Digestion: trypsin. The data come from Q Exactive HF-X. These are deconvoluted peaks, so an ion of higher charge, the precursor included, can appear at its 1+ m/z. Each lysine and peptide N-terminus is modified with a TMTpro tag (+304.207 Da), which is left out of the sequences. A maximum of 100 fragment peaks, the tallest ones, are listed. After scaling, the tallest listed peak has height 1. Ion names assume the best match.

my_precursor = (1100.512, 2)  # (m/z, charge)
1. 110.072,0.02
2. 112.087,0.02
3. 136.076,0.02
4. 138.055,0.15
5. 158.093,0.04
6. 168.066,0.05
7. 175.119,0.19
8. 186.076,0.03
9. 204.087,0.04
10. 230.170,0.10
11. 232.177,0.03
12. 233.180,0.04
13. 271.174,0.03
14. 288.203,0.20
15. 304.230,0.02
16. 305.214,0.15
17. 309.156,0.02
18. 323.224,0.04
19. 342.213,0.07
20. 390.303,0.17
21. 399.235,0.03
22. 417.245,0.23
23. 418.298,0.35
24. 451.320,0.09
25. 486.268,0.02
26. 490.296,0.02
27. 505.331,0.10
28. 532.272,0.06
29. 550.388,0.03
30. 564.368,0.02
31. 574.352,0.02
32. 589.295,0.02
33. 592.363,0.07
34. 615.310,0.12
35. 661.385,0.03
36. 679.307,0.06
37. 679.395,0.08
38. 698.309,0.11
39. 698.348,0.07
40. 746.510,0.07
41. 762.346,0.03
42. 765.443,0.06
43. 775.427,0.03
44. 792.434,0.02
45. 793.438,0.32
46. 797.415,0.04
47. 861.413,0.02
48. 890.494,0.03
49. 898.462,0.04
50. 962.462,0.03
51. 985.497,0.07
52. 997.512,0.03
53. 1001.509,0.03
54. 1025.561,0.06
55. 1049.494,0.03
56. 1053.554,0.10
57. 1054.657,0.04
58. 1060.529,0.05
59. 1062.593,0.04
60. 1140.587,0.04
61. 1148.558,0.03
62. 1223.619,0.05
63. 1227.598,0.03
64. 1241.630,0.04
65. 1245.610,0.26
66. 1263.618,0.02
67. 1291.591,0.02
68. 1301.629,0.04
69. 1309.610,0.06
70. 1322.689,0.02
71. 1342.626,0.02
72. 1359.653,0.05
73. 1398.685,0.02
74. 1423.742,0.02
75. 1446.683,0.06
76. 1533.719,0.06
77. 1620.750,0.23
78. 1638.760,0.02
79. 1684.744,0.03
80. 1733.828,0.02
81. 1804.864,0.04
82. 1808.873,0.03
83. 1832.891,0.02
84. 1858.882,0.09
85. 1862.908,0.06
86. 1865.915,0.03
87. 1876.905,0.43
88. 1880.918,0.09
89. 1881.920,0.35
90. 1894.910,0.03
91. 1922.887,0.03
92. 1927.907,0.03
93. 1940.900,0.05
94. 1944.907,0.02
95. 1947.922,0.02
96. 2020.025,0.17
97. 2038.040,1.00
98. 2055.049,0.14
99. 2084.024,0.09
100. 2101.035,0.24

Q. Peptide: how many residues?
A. 16 residues long.

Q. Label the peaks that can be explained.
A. y1 +R at 175.119, y2 +L at 288.203, y3 +E at 417.245, y4 +D at 532.272, y5 +M[Oxidation] at 679.307, b1 +I at 418.298, b2 +S at 505.331, b3 +S at 592.363, b4 +S at 679.395, b5 +N at 793.438, b6 +P at 890.494, b7 +Y at 1053.554, b8 +S at 1140.587, b9 +T at 1241.630, y1-NH3 at 158.093, y2-NH3 at 271.174, y3-H2O at 399.235, y5-CH4SO at 615.310, y6-H3PO4 at 762.346, y7-H3PO4 at 861.413, y8-H3PO4 at 962.462, y9-H3PO4 at 1049.494, y11-H3PO4 at 1309.610, y15-H3PO4 at 1684.744, b3-H2O at 574.352, b4-H2O at 661.385, b5-H2O at 775.427, b9-H2O at 1223.619, b10-H2O at 1322.689, b11-H3PO4 at 1423.742, a1 at 390.303, a3 at 564.368, a5 at 765.443, a7 at 1025.561, immonium R-NH3 at 112.087, immonium Y at 136.076, whole tag at 305.214

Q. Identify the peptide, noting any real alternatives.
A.
* ISSSNPYSTVT[Phospho]M[Oxidation]DELR: 0.98